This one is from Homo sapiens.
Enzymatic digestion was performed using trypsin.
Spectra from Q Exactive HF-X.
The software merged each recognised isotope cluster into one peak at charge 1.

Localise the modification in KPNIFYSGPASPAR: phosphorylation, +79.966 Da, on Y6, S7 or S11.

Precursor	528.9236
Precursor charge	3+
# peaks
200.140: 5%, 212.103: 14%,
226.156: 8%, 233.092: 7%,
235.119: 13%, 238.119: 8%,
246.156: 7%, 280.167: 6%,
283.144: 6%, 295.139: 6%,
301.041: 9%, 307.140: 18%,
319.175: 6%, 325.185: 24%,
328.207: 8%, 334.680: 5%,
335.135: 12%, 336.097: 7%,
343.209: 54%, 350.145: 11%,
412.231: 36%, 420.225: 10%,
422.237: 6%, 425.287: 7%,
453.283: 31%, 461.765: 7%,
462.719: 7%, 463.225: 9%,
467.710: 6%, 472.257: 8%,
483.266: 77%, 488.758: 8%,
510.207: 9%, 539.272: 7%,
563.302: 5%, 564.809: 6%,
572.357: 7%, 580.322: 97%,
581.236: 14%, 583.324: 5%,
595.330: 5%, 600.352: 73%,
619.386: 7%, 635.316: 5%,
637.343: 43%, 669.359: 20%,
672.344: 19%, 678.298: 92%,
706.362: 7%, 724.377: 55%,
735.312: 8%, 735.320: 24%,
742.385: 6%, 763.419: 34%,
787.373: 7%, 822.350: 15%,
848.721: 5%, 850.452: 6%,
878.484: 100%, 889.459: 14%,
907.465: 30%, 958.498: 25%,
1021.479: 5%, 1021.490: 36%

The modification is on S11: KPNIFYSGPAS[Phospho]PAR. Take y6 at 678.298, y7 at 735.320 and b8 at 907.465: this evidence fits S11 and not S7. The ion evidence from y6 at 678.298, b6 at 763.419 and b8 at 907.465 matches a modified S11 and not a modification on Y6.

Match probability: 99%
Ion assignments: int. PN at 212.103 | b2 at 226.156 | y2 at 246.156 | y7-98^2+ at 319.175 | int. PNI at 325.185 | int. PAS[Phospho] at 336.097 | y3 at 343.209 | y4-98 at 412.231 | a4 at 425.287 | b4 at 453.283 | int. PNIF at 472.257 | y5-98 at 483.266 | y4 at 510.207 | a5 at 572.357 | y6-98 at 580.322 | b5-17 at 583.324 | b5 at 600.352 | int. PNIFY at 635.316 | y7-98 at 637.343 | y6 at 678.298 | y8-98 at 724.377 | y7 at 735.320 | b6 at 763.419 | y8 at 822.350 | b7 at 850.452 | b8-18 at 889.459 | b8 at 907.465